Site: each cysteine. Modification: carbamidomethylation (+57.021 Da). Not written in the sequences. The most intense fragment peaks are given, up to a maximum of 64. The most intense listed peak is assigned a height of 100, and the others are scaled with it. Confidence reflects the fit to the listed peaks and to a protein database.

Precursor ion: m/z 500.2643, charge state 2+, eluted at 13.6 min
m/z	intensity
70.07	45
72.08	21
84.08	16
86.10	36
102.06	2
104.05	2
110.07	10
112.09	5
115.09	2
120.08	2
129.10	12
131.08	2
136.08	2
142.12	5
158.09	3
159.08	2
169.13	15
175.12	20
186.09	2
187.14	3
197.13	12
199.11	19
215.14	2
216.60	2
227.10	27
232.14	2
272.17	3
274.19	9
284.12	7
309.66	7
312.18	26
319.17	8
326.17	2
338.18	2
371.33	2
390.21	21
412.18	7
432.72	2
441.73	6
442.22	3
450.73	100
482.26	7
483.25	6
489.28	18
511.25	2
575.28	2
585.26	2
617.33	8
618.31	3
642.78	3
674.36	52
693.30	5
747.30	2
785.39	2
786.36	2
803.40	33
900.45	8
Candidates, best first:
  VPEGQVASGR (very strong)
Theoretical neutral mass: 998.5145 Da; Precursor mass error: -0.5 ppm; Explained intensity: 72%; Cleavages seen: 9 of 9; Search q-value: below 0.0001
Peak labels: 70.07 imm(P), 72.08 imm(V), 102.06 imm(E), 112.09 imm(R-NH3), 131.08 int(AS-CO), 158.09 y1-NH3, 159.08 int(AS), 169.13 a2, 175.12 y1, 186.09 int(GQ), 197.13 b2, 199.11 int(PE-CO), 227.10 int(PE), 232.14 y2, 284.12 int(PEG), 319.17 y3, 326.17 b3, 390.21 y4, 412.18 int(PEGQ), 441.73 y9-H2O++, 442.22 y9-NH3++, 450.73 y9++, 489.28 y5, 511.25 b5, 617.33 y6, 674.36 y7, 785.39 y8-H2O, 803.40 y8, 900.45 y9

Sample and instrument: Sample origin: Frankia alni ACN14a. Digestion of the proteins employed trypsin. Data were collected on Q Exactive.